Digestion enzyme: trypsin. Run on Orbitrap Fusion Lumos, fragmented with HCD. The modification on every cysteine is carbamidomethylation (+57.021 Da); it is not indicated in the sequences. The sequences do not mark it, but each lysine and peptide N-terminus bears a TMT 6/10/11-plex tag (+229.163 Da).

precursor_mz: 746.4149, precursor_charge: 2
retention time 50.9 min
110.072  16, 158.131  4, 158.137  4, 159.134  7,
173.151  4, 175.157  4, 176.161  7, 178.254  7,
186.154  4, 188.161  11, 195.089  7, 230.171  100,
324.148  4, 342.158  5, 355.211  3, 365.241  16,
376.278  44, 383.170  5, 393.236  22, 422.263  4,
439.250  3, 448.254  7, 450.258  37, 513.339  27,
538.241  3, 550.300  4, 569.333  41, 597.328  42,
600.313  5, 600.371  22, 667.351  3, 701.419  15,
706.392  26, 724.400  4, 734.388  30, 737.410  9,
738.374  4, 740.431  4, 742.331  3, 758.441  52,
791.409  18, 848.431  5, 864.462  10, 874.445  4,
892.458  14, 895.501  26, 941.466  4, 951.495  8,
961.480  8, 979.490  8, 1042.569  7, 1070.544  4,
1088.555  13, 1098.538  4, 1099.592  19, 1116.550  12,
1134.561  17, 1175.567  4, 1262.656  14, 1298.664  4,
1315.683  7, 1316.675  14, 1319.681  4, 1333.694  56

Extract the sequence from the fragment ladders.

Taking the precursor at m/z 746.4149 with its charge of 2+, we get a neutral mass of 1490.815 Da.

y series, read from the C-terminus, starting from water plus a proton (19.018):
y1 376.278: +357.260 = K(+229.16)
y2 513.339: +137.061 = H
y3 600.371: +87.032 = S
y4 701.419: +101.048 = T
y5 758.441: +57.022 = G
y6 895.501: +137.060 = H
y7 1042.569: +147.068 = F
y8 1099.592: +57.023 = G
From the final y ion to the whole peptide (MH+): 392.23 = Y with the terminal +229.16

b series | from N-terminus | start H+ (1.007):
b1 393.236: +392.229 = Y with the terminal +229.16
b2 450.258: +57.022 = G
b3 597.328: +147.070 = F
b4 734.388: +137.060 = H
b5 791.409: +57.021 = G
b6 892.458: +101.049 = T
b7 979.490: +87.032 = S
b8 1116.550: +137.060 = H
From: last b ion; to: whole peptide (MH+ - H2O); difference: 357.26 = K(+229.16)

The matched sequence, YGFHGTSHK, has a theoretical mass of 1490.804 Da.

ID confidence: confident
What each peak is:
ion	m/z
imm(H)	110.07
int HG	195.09
tag ion	230.17
int GFH	342.16
a1	365.24
y1	376.28
int HGTS	383.17
b1	393.24
a2	422.26
y6-H2O^2	439.25
y6^2	448.25
b2	450.26
y2	513.34
y8^2	550.30
a3	569.33
b3	597.33
y3	600.37
y4	701.42
a4	706.39
b4	734.39
precursor-H2O^2	737.41
y5-H2O	740.43
y5	758.44
b5	791.41
a6	864.46
b6-H2O	874.45
b6	892.46
y6	895.50
a7	951.50
b7-H2O	961.48
b7	979.49
y7	1042.57
a8	1088.56
b8-H2O	1098.54
y8	1099.59
b8	1116.55